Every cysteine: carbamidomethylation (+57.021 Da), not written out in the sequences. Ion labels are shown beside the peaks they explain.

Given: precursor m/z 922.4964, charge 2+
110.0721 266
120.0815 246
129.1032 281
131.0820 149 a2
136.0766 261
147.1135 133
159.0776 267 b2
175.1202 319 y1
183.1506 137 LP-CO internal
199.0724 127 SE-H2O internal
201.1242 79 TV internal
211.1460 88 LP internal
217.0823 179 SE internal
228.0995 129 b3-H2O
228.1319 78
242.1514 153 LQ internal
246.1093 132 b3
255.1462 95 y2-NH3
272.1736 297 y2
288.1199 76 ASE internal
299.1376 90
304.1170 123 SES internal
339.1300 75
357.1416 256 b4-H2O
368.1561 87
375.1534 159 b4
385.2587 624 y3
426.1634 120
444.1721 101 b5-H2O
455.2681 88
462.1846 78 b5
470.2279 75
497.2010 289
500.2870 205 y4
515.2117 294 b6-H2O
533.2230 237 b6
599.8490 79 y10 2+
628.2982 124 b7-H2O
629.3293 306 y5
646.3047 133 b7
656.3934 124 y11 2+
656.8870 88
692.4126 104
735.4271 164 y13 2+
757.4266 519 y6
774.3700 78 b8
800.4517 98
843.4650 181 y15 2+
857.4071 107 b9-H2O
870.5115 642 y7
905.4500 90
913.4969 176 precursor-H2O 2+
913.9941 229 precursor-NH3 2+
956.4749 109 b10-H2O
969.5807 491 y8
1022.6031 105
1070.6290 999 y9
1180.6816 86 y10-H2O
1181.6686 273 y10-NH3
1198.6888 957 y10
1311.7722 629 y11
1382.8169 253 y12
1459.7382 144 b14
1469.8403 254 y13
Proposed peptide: SASESALQTVIKEDLPR [confident]
Modifications: none | Chemical formula: C78H134N22O29 | Monoisotopic mass: 1842.9687 Da | Precursor error: +5.2 ppm | Bond coverage: 15 of 16 | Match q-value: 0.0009 | Protein match: Laminin subunit alpha-3 (LAMA3, Q16787) | Observed mass: 1842.978 Da | Peptide ends: one end was not made by the enzyme | Stretches of unproven order: S1-A2

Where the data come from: Taxonomy: Homo sapiens. Experimental condition: material: integrin adhesion complexes from keratinocytes; time: 72 h culture; extract: DTBP-crosslinked integrin adhesion complex isolation, in-gel trypsin digestion. Digestion: trypsin. Data were collected on Q Exactive HF.